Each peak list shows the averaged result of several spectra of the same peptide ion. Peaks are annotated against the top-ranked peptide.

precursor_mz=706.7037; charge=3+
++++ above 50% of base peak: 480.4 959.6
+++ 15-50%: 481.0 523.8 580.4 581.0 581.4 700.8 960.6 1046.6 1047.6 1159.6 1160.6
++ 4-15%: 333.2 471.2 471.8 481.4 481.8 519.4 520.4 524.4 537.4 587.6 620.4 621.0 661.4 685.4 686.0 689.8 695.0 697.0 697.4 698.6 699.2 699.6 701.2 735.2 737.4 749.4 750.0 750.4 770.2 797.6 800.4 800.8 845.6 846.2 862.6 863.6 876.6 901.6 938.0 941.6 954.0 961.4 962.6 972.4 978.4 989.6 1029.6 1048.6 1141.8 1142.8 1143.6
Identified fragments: 333.2 = y3 +SVK | 519.4 = y5 +GE | 620.4 = y6 +T | 749.4 = y7 +E | 862.6 = y8 +I | 959.6 = y9 +P | 480.4 = y9^2+ | 876.6 = b8 | 989.6 = b9 +I | 1046.6 = b10 +G | 523.8 = b10^2+ | 1159.6 = b11 +L | 580.4 = b11^2+ | 685.4 = b13^2+ +PI | 750.0 = b14^2+ +E | 800.4 = b15^2+ +T | 941.6 = y9-18 | 700.8 = parent-18^3+ | 960.6 = y9 isotope
Potential peptides:
1. VLAENEYGIGLPIETGESVK	90%
Modifications: none
Molecular formula: C94H152N22O33
Calculated monoisotopic mass: 2117.0892 Da
Matched intensity: 51%
Order not fixed by the main ion series: V1-G8, G16-E17, S18-K20

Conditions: Sampled organism(s): Danio rerio. Fragmentation | CID. Expect fragment mass errors of up to 0.5 m/z.